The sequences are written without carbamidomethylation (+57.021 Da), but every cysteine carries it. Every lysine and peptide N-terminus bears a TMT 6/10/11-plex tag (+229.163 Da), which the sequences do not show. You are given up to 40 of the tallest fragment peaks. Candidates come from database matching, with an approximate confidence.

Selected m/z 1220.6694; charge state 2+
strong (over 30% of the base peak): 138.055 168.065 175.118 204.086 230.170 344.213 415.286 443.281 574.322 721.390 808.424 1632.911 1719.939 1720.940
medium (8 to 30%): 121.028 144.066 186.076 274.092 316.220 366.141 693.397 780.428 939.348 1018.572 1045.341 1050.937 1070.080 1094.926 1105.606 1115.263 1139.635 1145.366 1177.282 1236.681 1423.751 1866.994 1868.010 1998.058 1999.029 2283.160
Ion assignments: 175.12 y1, 230.17 intact tag, 316.22 a1, 344.21 b1, 415.29 a2, 443.28 b2, 574.32 b3, 693.40 a4, 721.39 b4, 780.43 a5, 808.42 b5, 1018.57 b7, 1105.61 b8, 1236.68 y12, 1632.91 y16, 1719.94 y17, 1720.94 y17 13C, 1866.99 y18, 1868.01 y18 13C, 1998.06 y19
Candidates:
  NVMFSPLSVSMALAFLSLGAR | probable
Molecular formula: C108[13C]4H183N26[15N]O29S2 | Theoretical neutral mass: 2439.3221 Da | Intensity explained: 67% | Bonds covered: 9 of 20 | Observed mass: 2439.324 Da

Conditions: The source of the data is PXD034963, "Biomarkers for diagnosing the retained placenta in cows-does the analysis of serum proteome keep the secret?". Sample origin: Bos taurus. Sample details: material: serum; time: 12-24 h after calving; mixed groups: retained placenta and physiologic puerperium samples plus pooled internal standard. The proteins underwent trypsin digestion. The data come from Q Exactive.